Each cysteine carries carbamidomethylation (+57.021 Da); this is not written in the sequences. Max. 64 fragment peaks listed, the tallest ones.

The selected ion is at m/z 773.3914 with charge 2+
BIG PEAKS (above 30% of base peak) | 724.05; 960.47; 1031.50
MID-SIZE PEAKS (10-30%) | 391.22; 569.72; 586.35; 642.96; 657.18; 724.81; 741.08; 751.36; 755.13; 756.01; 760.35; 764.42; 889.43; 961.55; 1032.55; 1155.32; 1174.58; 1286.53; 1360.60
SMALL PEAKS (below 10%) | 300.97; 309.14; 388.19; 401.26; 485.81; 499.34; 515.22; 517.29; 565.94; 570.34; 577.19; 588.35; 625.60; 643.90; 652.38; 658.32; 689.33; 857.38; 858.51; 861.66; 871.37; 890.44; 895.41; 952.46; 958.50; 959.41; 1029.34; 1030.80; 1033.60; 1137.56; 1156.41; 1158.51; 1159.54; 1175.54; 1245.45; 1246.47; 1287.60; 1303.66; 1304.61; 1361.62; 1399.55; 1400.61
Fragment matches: y11 (1031.50); y10 (960.47); y9 (889.43); y11 13C (1032.55); y8 (760.35); p-H2O++ (764.42); y12 (1174.58); y14 (1360.60); y10 13C (961.55); b7 (657.18); b6 (586.35); b14 (1286.53); y9 13C (890.44); y6-H2O (570.34); y13 (1245.45); y14 13C (1361.62); b5 (515.22); y7 (689.33); y5 (517.29); y6 (588.35); b15 (1399.55); b9 (857.38); y13 13C (1246.47); b12 (1158.51); y12 13C (1175.54); y4 (388.19); b7 13C (658.32); b12 13C (1159.54); b11 (1029.34); y9-H2O (871.37); b15 13C (1400.61); y5-H2O (499.34); b14 13C (1287.60); b10 (958.50); b3 (300.97); b9 13C (858.51)
Putative peptide: GKDAE(+14.02)AAEATAEGALK
ID confidence: 0.90
Modifications: methylation on E5
Molecular formula: C64H108N18O26
Precursor mass error: +0.0 ppm
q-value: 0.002
Source protein: Nuclear receptor corepressor 2 (NCOR2, Q9Y618)
Location: 877-892
Order taken from the database: G1-K2, G13-A14

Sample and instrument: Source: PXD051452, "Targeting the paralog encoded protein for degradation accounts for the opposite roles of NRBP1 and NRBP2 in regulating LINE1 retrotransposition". Biological source: Homo sapiens. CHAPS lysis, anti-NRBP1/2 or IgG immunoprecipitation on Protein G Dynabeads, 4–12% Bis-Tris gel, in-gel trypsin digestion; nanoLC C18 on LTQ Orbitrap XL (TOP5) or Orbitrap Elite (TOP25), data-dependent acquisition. Sample conditions: strain: MCF-7; material: cells; extract: immunoprecipitate, in-gel trypsin digest. Digest: trypsin. The fragment scans are low resolution (about ±0.5 m/z).